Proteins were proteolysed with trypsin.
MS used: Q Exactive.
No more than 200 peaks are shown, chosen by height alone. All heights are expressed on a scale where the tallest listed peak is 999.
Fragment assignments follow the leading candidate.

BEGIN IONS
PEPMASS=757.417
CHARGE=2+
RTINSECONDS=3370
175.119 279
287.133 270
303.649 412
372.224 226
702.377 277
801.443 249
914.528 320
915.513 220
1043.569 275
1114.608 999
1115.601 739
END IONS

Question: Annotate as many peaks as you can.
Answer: 175.119 (y1), 702.377 (y6), 801.443 (y7), 914.528 (y8), 1043.569 (y9), 1114.608 (y10), 287.133 (b4)

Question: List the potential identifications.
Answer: TGAGIAELVEVIADR (secure, 99%)

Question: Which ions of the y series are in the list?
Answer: y1, y6, y7, y8, y9 and y10.

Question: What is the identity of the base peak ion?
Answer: m/z 1114.608 = y10; the last 10 residues (AELVEVIADR), charge 1+.

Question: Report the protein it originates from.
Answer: GTPase HflX (hflX, A0A9R0NUM6), residues 405 to 419.

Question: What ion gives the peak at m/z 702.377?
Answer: m/z 702.377, ion y6, the last 6 residues (EVIADR), charge 1+.